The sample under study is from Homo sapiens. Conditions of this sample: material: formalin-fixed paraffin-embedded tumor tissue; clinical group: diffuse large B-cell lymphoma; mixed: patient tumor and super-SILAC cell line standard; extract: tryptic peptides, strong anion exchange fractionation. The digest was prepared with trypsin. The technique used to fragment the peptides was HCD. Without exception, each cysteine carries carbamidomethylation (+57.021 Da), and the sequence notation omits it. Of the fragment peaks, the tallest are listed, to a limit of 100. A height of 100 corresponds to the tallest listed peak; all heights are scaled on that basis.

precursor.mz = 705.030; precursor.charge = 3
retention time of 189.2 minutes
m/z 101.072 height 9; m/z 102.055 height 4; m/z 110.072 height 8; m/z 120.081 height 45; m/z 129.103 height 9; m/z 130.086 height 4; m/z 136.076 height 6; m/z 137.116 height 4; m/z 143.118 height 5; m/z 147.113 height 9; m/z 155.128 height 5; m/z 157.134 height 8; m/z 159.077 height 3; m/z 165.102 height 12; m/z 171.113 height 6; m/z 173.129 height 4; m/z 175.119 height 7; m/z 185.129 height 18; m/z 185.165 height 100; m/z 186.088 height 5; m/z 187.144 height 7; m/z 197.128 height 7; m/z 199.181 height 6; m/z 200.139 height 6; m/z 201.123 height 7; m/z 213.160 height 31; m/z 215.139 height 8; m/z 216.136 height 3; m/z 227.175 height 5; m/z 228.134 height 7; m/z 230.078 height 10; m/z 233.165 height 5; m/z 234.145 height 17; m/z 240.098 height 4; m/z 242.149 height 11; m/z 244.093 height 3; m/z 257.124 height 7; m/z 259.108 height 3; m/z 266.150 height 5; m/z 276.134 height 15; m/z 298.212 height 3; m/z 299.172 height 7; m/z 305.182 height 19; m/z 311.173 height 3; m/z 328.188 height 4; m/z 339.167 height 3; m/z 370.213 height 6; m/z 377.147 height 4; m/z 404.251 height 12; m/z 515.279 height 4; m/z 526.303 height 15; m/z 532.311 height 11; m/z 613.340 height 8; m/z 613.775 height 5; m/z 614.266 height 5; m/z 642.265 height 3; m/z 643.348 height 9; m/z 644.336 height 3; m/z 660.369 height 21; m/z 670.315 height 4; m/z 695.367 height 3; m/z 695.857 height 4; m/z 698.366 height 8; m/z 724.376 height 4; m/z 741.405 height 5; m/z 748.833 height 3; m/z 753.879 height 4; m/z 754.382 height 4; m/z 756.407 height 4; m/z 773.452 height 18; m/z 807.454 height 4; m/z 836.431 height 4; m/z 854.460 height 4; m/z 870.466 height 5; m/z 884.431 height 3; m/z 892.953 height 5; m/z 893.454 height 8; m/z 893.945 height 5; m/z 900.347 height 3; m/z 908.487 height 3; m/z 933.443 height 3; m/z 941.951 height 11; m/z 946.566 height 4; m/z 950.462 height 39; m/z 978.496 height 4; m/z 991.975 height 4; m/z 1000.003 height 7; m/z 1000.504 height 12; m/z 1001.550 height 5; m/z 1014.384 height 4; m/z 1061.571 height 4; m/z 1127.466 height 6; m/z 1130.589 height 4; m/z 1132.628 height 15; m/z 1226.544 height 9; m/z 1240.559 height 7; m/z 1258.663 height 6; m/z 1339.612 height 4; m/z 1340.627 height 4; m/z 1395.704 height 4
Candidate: LVDNFQHEENLLQQVASK picked at isotope +1
Assignment confidence: high, 90%
Calculated monoisotopic mass: 2111.0647 Da
Intensity explained: 66%
From protein: E3 ubiquitin-protein ligase TRIP12 (TRIP12, Q14669)
Observed mass: 2112.068 Da (M+1 peak)
Residues the ladder does not order: N4-Q6, E8-N10
Fragment ions: 147.113 = y1 | 234.145 = y2 | 305.182 = y3 | 404.251 = y4 | 532.311 = y5 | 660.369 = y6 | 773.452 = y7 | 1258.663 = y11 | 698.366 = y12^2 | 892.953 = y15^2 | 950.462 = y16^2 | 1000.003 = y17^2 | 213.160 = b2 | 328.188 = b3 | 1226.544 = b10 | 613.775 = b10^2 | 670.315 = b11^2 | 129.103 = y1-H2O | 130.086 = y1-NH3 | 216.136 = y2-H2O | 515.279 = y5-NH3 | 643.348 = y6-NH3 | 753.879 = y13-NH3^2 | 884.431 = y15-NH3^2 | 941.951 = y16-NH3^2 | 185.165 = a2 | 143.118 = int(VA-CO) | 159.077 = int(AS) | 171.113 = int(VA) | 199.181 = int(LL-CO) | 200.139 = int(NL-CO) | 227.175 = int(LL) | 228.134 = int(NL) | 230.078 = int(DN) | 242.149 = int(LQ) | 244.093 = int(EN) | 257.124 = int(QQ) | 276.134 = int(FQ) | 299.172 = int(QVA) | 377.147 = int(DNF) | 101.072 = imm. Q | 102.055 = imm. E | 110.072 = imm. H | 120.081 = imm. F | 754.382 = y13-NH3^2 13C | 893.454 = y15^2 13C | 1000.504 = y17^2 13C